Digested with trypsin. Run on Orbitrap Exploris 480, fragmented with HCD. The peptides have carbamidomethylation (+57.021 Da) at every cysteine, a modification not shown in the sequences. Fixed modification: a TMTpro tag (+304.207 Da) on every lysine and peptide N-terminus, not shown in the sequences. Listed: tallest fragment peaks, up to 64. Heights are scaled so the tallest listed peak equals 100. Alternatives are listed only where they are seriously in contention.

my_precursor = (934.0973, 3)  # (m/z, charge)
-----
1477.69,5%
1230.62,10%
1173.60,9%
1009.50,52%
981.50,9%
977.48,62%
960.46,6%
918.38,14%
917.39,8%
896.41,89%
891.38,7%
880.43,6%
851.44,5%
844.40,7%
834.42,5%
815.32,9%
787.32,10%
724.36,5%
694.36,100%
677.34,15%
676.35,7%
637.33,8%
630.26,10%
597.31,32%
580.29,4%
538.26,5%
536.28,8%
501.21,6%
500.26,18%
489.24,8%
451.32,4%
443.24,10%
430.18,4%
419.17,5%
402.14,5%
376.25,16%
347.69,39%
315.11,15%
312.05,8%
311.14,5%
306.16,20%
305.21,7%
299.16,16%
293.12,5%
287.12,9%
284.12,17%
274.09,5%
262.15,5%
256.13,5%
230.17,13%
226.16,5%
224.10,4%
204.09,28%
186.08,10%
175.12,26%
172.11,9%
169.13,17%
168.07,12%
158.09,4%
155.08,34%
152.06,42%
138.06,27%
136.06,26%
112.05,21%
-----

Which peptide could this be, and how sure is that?
ACTSGDLPGCSCGPVPGEPPGPGNR, very strong, 99%

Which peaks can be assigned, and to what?
ion	m/z
y1	175.12
y4	443.24
y5	500.26
y6	597.31
y6++	299.16
y7	694.36
y7++	347.69
y9	880.43
y10	977.48
y10++	489.24
y12	1173.60
y13	1230.62
y15	1477.69
b1	376.25
b2	536.28
b3	637.33
b4	724.36
b6	896.41
b7	1009.50
y1-NH3	158.09
y6-NH3	580.29
y7-NH3	677.34
y10-NH3	960.46
a7	981.50
PG internal	155.08
PGE internal	284.12
PGC internal	315.11
PGCS internal	402.14
whole tag	305.21

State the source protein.
Protein Wnt-11 (WNT11, O96014), residues 129 to 153.